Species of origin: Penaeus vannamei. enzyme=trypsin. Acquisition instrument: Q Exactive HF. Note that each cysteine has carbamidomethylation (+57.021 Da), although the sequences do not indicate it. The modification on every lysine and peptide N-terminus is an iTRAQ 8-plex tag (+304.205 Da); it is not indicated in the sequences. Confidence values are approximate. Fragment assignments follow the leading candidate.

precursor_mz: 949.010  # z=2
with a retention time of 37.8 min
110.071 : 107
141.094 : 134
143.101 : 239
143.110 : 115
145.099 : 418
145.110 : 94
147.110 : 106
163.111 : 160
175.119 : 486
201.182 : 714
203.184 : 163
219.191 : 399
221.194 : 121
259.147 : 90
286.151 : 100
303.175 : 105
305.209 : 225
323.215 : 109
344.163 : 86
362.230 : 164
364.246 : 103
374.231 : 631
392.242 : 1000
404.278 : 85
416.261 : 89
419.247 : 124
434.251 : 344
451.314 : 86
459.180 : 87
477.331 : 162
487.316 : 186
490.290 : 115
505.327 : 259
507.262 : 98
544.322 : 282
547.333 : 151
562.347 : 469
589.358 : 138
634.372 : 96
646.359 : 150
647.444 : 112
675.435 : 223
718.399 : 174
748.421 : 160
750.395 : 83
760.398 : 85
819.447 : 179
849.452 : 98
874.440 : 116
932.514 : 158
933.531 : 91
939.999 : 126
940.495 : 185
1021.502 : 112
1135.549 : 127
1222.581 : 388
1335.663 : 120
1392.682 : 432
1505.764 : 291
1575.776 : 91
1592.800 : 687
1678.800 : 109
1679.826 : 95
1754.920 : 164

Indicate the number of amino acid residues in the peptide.
The peptide is 14 residues long.

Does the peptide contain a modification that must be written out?
None to report.

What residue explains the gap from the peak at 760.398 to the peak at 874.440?
The gap is 114.042, which matches asparagine (N), residue mass 114.043.

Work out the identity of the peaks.
y1 = 175.119; y2-NH3 = 286.151; y2 = 303.175; a1 = 364.246; b1 = 392.242; y3 = 416.261; internal NSEQ = 459.180; a2 = 477.331; b2-H2O = 487.316; b2 = 505.327; y4 = 544.322; b3 = 562.347; b4 = 675.435; y6 = 760.398; y7 = 874.440; prec-H2O++ = 939.999; prec-NH3++ = 940.495; y8 = 1021.502; y9 = 1135.549; y10 = 1222.581; y11 = 1335.663; y12 = 1392.682; y13 = 1505.764

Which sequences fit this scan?
- SIGISNFNSEQIQR, 0.99

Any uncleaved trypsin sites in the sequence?
None.